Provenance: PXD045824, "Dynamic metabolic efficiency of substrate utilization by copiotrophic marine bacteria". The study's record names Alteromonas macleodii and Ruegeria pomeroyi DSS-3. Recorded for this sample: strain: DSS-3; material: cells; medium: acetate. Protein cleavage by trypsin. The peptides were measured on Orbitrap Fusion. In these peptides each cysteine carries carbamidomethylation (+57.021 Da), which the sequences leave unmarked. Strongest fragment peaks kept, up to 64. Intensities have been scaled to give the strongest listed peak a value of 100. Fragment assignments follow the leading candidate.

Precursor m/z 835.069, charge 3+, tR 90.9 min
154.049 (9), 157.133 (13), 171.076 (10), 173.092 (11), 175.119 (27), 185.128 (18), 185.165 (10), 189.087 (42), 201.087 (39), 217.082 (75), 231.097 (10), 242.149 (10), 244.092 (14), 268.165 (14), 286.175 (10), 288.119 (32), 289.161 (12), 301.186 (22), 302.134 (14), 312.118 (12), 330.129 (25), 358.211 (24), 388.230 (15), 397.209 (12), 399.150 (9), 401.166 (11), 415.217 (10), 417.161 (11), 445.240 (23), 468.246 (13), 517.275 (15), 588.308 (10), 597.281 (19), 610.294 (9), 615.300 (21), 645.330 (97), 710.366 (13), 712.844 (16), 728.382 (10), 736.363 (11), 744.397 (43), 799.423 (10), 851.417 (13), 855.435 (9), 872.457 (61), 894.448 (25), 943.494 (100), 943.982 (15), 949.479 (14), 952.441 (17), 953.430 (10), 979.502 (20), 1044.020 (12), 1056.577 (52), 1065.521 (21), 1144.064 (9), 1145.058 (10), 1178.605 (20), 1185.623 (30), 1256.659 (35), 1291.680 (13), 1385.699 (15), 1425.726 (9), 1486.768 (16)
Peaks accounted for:
a2	189.09
b2	217.08
b3	288.12
y3	301.19
int. EAE-H2O	312.12
int. EAE	330.13
y4	358.21
b4-H2O	399.15
int. AEEA	401.17
b4	417.16
y5	445.24
y7	736.36
y18 2+	894.45
y19 2+	943.98
y9	952.44
y20 2+	979.50
y21 2+	1044.02
y10	1065.52
y23 2+	1144.06
y11	1178.61
y12	1291.68
Likeliest peptide: SEAEEAVSSGAGHLLLTDQYSGPGK
Estimated confidence: almost certain
Lower-ranked matches: none close
PTMs: none
Chemical formula: C106H167N29O41
Theoretical neutral mass: 2502.1874 Da
Bond coverage: 14 of 24
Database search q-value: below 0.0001
Source protein: Glutamate synthase [NADPH] large chain (gltB, Q5LLZ6)
Species: Ruegeria pomeroyi
Residues the ladder does not order: S1-E2, S8-H13, T17-D18, Q19-Y20, P23-K25
Likely interfering peptide: ALTEAELAQVGAEVNR (2+, m/z 835.94): y1 175.12, b2 185.13, b3 286.18, y2 289.16, y3 388.23, b4 415.22, y4 517.28, y5 588.31, b6 615.30, y6 645.33, b7 728.38, y7 744.40, b8 799.42, y8 872.46, y9 943.49, y10 1056.58, y11 1185.62, y12 1256.66, y13 1385.70